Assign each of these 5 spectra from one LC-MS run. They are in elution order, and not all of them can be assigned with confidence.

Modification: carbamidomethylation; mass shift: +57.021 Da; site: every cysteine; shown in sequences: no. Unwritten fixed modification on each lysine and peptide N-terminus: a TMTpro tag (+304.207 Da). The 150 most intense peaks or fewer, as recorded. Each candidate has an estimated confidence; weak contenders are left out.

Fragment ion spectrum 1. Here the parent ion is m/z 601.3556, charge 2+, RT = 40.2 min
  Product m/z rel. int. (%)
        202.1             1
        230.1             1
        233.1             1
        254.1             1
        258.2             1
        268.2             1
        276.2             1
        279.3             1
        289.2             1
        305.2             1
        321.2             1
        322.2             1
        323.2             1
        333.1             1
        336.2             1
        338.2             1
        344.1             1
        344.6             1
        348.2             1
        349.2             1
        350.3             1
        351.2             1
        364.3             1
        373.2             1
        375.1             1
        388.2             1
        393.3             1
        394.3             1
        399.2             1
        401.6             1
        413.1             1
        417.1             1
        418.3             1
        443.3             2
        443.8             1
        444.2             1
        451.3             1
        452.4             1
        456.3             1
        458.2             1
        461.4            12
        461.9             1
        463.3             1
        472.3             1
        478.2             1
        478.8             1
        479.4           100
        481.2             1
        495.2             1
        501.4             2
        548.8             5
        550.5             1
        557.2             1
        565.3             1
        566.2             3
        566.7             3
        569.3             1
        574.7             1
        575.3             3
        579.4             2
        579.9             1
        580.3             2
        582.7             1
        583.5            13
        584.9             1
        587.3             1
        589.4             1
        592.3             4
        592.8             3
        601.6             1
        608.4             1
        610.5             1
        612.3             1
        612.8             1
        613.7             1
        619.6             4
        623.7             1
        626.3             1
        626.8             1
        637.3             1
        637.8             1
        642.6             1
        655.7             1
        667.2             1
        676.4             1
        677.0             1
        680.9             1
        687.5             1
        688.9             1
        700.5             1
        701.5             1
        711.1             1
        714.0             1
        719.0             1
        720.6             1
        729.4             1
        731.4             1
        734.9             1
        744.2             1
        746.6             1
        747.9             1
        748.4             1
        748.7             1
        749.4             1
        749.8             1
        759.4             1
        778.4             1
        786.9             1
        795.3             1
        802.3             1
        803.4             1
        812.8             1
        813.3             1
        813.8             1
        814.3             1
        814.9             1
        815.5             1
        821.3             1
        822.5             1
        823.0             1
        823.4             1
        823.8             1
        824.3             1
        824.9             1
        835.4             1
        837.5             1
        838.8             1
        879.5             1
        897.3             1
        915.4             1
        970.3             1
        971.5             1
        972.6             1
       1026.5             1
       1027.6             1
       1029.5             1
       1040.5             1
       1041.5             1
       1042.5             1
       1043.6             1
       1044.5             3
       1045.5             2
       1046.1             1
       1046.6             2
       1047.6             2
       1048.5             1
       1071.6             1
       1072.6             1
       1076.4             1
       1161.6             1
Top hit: no peptide assigned
Neutral mass: 1200.697 Da

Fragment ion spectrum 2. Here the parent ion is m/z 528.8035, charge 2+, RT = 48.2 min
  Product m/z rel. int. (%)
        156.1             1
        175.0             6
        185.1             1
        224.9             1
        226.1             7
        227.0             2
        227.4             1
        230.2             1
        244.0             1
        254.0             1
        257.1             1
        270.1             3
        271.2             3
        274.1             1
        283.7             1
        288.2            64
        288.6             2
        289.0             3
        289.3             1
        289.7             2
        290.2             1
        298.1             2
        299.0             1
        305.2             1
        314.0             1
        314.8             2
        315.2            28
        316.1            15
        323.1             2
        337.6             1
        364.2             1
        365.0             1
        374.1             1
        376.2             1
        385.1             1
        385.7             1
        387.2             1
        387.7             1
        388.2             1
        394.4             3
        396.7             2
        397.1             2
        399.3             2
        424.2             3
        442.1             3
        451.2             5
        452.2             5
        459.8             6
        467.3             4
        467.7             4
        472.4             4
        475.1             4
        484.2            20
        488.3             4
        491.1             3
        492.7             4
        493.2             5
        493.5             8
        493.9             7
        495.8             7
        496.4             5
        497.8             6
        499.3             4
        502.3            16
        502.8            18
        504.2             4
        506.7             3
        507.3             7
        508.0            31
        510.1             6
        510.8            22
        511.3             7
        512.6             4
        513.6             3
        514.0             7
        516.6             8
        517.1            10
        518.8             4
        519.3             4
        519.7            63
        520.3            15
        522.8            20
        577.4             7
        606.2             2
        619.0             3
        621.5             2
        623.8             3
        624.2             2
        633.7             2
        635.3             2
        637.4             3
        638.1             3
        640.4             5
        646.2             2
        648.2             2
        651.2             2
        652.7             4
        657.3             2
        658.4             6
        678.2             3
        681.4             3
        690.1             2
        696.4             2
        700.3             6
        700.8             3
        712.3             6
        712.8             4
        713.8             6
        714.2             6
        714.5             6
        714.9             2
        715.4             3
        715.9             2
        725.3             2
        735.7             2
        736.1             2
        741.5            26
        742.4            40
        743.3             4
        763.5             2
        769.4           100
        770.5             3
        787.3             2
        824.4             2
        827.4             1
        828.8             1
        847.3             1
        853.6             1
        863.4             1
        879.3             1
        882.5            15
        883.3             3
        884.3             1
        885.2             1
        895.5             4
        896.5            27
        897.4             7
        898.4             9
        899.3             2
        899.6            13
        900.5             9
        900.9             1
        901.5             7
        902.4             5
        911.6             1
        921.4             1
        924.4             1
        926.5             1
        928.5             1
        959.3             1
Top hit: none found
Neutral mass: 1055.592 Da

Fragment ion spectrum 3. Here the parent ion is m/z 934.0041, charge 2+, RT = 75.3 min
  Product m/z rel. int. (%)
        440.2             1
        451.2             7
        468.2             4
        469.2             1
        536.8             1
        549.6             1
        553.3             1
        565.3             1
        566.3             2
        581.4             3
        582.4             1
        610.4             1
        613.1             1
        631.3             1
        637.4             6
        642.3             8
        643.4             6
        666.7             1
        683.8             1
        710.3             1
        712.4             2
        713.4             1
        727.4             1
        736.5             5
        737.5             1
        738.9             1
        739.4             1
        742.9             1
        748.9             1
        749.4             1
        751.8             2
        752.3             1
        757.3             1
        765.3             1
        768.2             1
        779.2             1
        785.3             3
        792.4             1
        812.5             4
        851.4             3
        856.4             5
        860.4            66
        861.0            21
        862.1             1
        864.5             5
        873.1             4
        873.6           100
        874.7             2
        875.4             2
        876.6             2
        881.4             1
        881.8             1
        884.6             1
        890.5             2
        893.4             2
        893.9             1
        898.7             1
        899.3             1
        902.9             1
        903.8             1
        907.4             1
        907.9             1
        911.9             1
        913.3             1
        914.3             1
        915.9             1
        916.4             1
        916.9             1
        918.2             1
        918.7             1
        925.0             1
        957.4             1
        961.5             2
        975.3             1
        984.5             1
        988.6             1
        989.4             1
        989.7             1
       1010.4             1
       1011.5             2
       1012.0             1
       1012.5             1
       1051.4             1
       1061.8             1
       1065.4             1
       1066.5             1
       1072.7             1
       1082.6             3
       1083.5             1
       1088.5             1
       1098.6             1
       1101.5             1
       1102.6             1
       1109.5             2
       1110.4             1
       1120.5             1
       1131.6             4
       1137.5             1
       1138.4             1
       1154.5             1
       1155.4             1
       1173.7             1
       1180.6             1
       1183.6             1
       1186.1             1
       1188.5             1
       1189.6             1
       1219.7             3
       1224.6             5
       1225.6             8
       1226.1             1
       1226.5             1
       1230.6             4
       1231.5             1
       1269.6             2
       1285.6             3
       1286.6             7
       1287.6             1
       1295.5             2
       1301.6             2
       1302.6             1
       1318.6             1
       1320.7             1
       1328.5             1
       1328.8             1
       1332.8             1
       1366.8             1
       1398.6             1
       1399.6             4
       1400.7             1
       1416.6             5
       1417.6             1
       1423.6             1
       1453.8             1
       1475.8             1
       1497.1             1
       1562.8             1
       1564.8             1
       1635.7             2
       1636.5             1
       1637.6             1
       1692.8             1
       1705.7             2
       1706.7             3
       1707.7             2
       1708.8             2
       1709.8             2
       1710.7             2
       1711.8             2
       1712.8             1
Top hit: no reliable match
Neutral mass: 1865.994 Da

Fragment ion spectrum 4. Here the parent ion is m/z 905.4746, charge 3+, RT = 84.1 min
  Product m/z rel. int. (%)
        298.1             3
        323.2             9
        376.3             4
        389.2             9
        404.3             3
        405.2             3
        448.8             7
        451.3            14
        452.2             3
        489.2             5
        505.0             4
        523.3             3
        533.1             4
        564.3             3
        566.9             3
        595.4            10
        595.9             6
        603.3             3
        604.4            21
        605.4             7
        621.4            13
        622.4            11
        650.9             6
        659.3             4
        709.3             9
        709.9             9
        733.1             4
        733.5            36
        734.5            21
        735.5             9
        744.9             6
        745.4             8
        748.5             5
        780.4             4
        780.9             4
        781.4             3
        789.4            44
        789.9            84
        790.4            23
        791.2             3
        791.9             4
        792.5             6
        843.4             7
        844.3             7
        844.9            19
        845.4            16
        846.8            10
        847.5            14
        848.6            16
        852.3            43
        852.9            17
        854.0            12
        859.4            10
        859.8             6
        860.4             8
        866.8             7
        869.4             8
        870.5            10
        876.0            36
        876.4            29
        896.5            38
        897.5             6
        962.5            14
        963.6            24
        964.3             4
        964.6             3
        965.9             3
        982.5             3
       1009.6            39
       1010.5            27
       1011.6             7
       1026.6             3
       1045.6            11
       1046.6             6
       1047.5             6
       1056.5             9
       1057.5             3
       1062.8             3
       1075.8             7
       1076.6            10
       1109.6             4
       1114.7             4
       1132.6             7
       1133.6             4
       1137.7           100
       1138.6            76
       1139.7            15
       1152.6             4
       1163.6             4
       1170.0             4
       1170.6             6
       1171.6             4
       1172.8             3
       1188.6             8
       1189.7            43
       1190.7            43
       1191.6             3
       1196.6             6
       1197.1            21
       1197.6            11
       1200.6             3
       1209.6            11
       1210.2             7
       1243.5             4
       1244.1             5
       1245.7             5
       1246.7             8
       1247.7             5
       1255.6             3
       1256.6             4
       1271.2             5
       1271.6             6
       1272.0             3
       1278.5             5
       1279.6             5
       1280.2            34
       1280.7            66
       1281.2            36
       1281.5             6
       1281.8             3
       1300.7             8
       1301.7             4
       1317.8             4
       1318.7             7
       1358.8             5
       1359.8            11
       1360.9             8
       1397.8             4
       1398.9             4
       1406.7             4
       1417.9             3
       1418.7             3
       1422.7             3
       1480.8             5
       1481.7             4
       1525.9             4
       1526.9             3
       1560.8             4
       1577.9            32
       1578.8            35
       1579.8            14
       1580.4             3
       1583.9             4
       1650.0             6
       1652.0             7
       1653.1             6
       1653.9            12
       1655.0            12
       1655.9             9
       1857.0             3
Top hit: not identified
Neutral mass: 2713.402 Da

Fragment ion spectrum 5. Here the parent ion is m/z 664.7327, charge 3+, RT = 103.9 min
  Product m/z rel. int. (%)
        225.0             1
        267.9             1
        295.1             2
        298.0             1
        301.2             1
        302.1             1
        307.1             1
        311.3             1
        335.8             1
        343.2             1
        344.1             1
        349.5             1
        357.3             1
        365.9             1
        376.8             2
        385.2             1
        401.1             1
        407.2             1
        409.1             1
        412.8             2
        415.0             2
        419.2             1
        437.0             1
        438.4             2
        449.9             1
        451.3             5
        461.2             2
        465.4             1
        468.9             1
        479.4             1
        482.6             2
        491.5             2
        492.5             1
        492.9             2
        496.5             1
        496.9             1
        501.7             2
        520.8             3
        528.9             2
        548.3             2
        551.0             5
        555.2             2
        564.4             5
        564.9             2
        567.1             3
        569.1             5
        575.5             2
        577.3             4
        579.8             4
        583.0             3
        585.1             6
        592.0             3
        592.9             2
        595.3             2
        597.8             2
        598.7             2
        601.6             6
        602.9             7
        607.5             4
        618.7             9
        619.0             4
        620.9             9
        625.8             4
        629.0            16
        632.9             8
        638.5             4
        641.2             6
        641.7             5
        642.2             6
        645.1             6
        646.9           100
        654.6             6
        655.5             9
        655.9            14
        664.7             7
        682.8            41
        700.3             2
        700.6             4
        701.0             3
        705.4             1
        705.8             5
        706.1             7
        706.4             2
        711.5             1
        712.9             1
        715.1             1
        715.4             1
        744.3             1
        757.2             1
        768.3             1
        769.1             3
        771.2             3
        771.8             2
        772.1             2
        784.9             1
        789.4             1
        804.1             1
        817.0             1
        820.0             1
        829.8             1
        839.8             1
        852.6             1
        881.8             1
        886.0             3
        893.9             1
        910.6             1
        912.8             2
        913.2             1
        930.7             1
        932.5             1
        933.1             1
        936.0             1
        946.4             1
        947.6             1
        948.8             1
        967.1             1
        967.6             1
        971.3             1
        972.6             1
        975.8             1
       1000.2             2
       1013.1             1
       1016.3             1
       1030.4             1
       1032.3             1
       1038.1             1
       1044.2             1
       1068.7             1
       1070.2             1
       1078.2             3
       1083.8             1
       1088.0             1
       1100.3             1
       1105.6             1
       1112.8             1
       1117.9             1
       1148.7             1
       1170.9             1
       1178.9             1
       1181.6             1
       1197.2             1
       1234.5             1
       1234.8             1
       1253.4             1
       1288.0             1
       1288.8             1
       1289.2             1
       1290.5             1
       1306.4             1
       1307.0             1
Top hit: unidentified
Neutral mass: 1991.176 Da

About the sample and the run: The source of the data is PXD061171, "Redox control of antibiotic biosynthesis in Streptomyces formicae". The material is from Streptomyces formicae. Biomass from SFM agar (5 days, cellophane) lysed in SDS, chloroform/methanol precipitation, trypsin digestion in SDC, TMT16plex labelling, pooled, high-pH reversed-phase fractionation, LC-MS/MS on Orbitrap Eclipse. The sample: material: whole-cell biomass; medium: SFM agar; time: 5 days growth. Proteins were proteolysed with trypsin. Measured on Orbitrap Eclipse (CID). Expect fragment mass errors of up to 0.5 m/z.